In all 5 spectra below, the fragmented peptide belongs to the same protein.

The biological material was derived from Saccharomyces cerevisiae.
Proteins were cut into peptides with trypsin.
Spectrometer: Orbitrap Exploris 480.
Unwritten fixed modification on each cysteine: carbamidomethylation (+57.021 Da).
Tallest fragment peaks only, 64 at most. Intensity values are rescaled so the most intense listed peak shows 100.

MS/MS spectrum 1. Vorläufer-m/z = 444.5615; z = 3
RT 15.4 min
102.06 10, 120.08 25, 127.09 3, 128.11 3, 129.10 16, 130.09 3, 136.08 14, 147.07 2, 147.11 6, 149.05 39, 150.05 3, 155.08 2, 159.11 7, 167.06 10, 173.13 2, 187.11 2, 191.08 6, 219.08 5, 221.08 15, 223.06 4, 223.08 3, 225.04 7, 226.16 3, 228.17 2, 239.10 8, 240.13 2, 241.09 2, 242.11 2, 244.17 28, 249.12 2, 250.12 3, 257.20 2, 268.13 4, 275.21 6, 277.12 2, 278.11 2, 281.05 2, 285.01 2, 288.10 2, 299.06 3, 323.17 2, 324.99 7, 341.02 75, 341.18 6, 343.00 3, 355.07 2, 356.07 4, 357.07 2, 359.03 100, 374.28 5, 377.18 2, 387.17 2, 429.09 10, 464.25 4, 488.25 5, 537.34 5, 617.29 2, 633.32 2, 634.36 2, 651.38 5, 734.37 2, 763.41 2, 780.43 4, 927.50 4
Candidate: M[+15.9949]ASVFENYVKK
Confidence: secure, 99%
Marked peaks: 147.11 = y1, 275.21 = y2, 374.28 = y3, 537.34 = y4, 651.38 = y5, 780.43 = y6, 927.50 = y7, 464.25 = y7 2+, 219.08 = b2, 129.10 = y1-H2O, 130.09 = y1-NH3, 257.20 = y2-H2O, 634.36 = y5-NH3, 155.08 = b2-CH4SO, 242.11 = b3-CH4SO, 288.10 = b3-H2O, 341.18 = b4-CH4SO, 387.17 = b4-H2O, 488.25 = b5-CH4SO, 617.29 = b6-CH4SO, 191.08 = a2, 278.11 = a3, 102.06 = imm E, 120.08 = imm F, 136.08 = imm Y

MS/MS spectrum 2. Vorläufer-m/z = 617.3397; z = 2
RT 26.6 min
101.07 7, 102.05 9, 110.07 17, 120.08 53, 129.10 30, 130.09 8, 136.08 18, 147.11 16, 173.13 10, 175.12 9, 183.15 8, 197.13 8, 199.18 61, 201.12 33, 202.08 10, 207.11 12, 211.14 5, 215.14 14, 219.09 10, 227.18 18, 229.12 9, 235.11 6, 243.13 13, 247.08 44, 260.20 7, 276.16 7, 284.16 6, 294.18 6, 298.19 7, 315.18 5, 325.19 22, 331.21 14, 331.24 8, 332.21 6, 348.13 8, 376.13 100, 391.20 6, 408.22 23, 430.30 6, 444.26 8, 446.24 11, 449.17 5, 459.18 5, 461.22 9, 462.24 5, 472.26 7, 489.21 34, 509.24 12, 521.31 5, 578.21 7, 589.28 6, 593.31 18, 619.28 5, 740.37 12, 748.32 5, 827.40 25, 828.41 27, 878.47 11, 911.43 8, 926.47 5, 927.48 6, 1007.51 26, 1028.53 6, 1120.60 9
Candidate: ILEDDFAVALK
Confidence: secure, 99%
Marked peaks: 147.11 = y1, 260.20 = y2, 430.30 = y4, 878.47 = y8, 1007.51 = y9, 1120.60 = y10, 227.18 = b2, 129.10 = y1-H2O, 130.09 = y1-NH3, 199.18 = a2, 449.17 = int(DDFA), 102.05 = imm E, 120.08 = imm F
Likely interfering peptide: NSEQYSITVSFFDVGR [z=3] - 175.12 = y1, 202.08 = b2, 331.21 = y3, 446.24 = y4, 459.18 = b4, 593.31 = y5, 740.37 = y6, 827.40 = y7, 926.47 = y8

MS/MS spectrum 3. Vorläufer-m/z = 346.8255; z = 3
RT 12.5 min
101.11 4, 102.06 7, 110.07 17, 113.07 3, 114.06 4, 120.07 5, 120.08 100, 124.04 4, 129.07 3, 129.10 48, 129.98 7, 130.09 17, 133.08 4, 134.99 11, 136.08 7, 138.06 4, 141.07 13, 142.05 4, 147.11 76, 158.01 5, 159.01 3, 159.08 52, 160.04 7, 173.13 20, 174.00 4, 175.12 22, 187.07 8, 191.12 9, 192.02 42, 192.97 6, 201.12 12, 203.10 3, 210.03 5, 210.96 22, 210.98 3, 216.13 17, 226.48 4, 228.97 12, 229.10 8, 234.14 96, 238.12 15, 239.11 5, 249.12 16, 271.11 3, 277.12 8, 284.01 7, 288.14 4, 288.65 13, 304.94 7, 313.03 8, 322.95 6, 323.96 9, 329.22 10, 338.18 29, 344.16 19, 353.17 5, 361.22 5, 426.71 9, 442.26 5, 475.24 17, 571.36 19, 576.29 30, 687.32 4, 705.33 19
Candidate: DAFETHYR
Confidence: secure, 99%
Marked peaks: 175.12 = y1, 338.18 = y2, 475.24 = y3, 238.12 = y3 2+, 576.29 = y4, 288.65 = y4 2+, 705.33 = y5, 353.17 = y5 2+, 426.71 = y6 2+, 187.07 = b2, 687.32 = y5-H2O, 344.16 = y5-H2O 2+, 159.08 = a2, 102.06 = imm E, 110.07 = imm H, 120.08 = imm F, 136.08 = imm Y

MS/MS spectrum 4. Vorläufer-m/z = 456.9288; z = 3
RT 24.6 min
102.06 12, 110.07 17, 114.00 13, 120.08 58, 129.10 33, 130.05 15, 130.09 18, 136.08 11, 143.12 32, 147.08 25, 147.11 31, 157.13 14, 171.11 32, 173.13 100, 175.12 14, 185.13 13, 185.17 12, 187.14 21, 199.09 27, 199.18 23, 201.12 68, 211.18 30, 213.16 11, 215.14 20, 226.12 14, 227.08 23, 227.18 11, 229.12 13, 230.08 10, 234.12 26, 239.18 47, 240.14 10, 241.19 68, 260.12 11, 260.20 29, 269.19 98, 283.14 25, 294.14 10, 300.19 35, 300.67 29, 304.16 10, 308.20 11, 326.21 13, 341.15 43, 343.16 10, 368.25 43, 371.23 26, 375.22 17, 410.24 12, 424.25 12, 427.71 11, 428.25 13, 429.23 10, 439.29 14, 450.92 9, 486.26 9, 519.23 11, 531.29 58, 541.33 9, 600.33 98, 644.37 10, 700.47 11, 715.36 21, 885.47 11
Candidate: SLVALGIDPQDLK
Confidence: secure, 99%
Marked peaks: 147.11 = y1, 260.20 = y2, 375.22 = y3, 600.33 = y5, 300.67 = y5 2+, 715.36 = y6, 885.47 = y8, 201.12 = b2, 300.19 = b3, 371.23 = b4, 541.33 = b6, 129.10 = y1-H2O, 130.09 = y1-NH3, 486.26 = y4-NH3, 173.13 = a2, 341.15 = int(DPQ)

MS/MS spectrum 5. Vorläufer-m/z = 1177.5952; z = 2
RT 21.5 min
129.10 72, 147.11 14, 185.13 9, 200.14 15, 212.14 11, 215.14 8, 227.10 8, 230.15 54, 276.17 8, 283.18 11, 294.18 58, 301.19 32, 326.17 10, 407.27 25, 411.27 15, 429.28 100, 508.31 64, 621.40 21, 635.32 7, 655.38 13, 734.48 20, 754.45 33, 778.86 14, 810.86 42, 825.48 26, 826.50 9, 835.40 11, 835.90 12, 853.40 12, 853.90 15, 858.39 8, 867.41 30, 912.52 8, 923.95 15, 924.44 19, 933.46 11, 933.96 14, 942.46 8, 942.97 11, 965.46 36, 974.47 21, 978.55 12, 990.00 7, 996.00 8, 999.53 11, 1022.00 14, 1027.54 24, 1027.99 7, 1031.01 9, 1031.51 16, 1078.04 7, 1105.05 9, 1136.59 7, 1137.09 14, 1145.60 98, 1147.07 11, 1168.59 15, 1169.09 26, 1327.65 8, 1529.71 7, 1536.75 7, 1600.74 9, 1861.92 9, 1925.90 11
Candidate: KATKPEVASDM[+15.9949]SDEDIITIFK
Confidence: secure, 99%
Marked peaks: 147.11 = y1, 294.18 = y2, 407.27 = y3, 508.31 = y4, 621.40 = y5, 734.48 = y6, 978.55 = y8, 1327.65 = y11, 1529.71 = y13, 1600.74 = y14, 1925.90 = y17, 1078.04 = y19 2+, 200.14 = b2, 301.19 = b3, 429.28 = b4, 655.38 = b6, 754.45 = b7, 825.48 = b8, 912.52 = b9, 1027.54 = b10, 810.86 = b15 2+, 867.41 = b16 2+, 923.95 = b17 2+, 974.47 = b18 2+, 1031.01 = b19 2+, 129.10 = y1-H2O, 276.17 = y2-H2O, 1536.75 = y14-CH4SO, 1861.92 = y17-CH4SO, 1105.05 = y20-NH3 2+, 283.18 = b3-H2O, 411.27 = b4-H2O, 858.39 = b16-H2O 2+, 965.46 = b18-H2O 2+, 1022.00 = b19-H2O 2+, 1145.60 = prec-CH4SO 2+, 1168.59 = prec-H2O 2+, 1169.09 = prec-NH3 2+, 212.14 = int(TK-H2O), 215.14 = int(IT), 227.10 = int(PE), 230.15 = int(TK), 326.17 = int(PEV), 924.44 = b17 2+ 13C, 1031.51 = b19 2+ 13C

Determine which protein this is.
Cell division control protein 53 (CDC53, Q12018).

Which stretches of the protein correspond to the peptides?
SLVALGIDPQDLK (201-213), MASVFENYVKK (328-338), KATKPEVASDMSDEDIITIFK (449-469), DAFETHYR (475-482), ILEDDFAVALK (531-541).

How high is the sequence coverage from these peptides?
8% of the sequence (64 out of 815 residues).